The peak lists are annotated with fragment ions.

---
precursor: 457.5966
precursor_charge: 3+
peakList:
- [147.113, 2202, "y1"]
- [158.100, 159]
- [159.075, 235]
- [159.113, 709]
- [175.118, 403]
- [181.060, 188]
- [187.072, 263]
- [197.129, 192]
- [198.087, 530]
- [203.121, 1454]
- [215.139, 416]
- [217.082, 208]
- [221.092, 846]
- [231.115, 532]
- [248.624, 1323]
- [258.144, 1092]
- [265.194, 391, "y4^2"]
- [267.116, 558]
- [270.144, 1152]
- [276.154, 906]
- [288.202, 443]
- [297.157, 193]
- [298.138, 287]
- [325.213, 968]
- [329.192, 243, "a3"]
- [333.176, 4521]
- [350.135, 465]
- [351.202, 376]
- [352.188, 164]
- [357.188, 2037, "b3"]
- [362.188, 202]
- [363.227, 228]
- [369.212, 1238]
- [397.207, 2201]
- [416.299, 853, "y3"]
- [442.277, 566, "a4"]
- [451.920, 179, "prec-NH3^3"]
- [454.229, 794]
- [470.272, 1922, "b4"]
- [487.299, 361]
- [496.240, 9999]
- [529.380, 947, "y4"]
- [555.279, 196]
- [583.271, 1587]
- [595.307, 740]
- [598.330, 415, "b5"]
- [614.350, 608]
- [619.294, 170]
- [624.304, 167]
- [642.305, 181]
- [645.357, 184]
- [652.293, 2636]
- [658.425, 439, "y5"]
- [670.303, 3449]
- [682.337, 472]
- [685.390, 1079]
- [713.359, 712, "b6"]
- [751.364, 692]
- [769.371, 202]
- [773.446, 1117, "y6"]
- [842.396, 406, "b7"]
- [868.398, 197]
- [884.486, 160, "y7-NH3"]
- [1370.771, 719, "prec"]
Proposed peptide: REAIQDEILRK
Reliability: confident, 99%
PTMs: none; Chemical formula: C58H103N19O19; Precursor mass error: +0.2 ppm; Matched intensity: 22%; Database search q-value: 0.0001; Protein: Piwi domain-containing protein (csr-1, H2KZD5); Protein positions: 810-820; Neutral mass: 1369.768 Da; Order taken from the database: R1-A3, L9-R10

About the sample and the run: The sample was obtained from Caenorhabditis elegans. Conditions of this sample: material: whole worm lysate, RNA bait pulldown; time: gravid adult; medium: NGM plates with E. coli HB101. For digestion, trypsin was used. The spectra were recorded on Q Exactive. Fragment m/z values are singly charged equivalents where a charge could be assigned, and as recorded otherwise.